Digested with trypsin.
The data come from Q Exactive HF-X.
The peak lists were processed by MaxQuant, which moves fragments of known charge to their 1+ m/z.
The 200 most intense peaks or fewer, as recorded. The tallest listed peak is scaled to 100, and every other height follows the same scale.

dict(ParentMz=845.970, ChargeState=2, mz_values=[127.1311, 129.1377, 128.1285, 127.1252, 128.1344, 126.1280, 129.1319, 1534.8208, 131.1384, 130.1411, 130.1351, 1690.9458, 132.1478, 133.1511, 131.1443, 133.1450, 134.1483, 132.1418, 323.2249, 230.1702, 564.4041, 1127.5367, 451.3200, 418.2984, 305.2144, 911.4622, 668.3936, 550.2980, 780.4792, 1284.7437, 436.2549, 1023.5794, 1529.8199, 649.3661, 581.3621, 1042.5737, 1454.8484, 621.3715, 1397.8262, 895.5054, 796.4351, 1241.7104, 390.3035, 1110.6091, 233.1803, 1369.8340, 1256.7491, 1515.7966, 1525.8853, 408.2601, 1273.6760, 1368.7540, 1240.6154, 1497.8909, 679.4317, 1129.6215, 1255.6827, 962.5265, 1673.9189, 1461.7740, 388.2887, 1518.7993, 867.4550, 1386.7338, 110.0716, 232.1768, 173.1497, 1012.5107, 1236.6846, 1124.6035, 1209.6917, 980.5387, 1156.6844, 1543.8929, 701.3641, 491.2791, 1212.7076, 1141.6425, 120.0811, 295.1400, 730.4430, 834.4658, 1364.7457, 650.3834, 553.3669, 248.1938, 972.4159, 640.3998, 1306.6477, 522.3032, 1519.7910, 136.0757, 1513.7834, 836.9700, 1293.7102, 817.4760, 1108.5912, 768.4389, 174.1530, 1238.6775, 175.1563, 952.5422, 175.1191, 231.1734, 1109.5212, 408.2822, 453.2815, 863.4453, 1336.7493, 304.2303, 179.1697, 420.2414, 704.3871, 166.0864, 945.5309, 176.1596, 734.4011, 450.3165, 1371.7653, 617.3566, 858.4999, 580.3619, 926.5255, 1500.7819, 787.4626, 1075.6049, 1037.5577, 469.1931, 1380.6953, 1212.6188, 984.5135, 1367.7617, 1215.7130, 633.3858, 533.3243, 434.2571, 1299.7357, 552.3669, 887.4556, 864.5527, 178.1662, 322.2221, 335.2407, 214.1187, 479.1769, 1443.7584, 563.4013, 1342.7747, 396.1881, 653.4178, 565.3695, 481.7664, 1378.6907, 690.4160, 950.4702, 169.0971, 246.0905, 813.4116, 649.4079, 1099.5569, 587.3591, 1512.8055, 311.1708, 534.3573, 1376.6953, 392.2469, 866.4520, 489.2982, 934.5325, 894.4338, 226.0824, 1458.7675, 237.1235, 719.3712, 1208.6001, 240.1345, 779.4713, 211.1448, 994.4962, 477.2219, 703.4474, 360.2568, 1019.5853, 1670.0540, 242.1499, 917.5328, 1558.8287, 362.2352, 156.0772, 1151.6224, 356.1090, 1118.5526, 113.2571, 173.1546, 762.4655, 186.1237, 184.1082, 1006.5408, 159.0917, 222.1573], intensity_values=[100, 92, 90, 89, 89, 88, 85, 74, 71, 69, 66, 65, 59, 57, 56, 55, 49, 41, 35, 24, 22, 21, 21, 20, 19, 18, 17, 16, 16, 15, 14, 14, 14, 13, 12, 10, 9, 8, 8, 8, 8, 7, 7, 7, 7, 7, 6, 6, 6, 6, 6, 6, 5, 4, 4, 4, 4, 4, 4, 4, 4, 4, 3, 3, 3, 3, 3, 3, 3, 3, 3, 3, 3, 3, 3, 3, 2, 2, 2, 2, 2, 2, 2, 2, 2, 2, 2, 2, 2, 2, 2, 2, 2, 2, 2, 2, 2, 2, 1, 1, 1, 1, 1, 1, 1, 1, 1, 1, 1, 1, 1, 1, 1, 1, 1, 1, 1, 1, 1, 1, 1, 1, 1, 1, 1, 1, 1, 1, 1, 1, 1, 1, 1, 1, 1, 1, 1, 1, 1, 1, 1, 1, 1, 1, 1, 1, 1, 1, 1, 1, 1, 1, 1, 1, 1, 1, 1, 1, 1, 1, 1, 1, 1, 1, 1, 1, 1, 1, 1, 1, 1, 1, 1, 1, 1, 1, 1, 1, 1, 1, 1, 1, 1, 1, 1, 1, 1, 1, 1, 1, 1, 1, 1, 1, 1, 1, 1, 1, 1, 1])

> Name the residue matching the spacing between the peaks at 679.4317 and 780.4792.
Here the gap is 101.0475, a match for threonine (T) with its residue mass of 101.0477.

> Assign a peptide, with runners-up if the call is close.
(tmtpro)-MNVFDTDLK(tmtpro)
Confidence: near certain, 99%

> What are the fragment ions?
mz,ion
120.0811,immonium F
126.1280,reporter ion
127.1252,reporter ion
127.1311,reporter ion
128.1285,reporter ion
128.1344,reporter ion
129.1319,reporter ion
129.1377,reporter ion
130.1351,reporter ion
130.1411,reporter ion
131.1384,reporter ion
131.1443,reporter ion
132.1418,reporter ion
132.1478,reporter ion
133.1450,reporter ion
133.1511,reporter ion
134.1483,reporter ion
305.2144,tag ion
408.2601,a1
436.2549,b1
451.3200,y1
479.1769,int(FDTD)
522.3032,a2
550.2980,b2
564.4041,y2
621.3715,a3
649.3661,b3
679.4317,y3
762.4655,y4-H2O
768.4389,a4
780.4792,y4
796.4351,b4
836.9700,parent-H2O++
894.4338,b5-NH3
895.5054,y5
911.4622,b5
984.5135,a6
994.4962,b6-H2O
1012.5107,b6
1042.5737,y6
1109.5212,b7-H2O
1127.5367,b7
1141.6425,y7
1212.6188,a8
1240.6154,b8
1255.6827,y8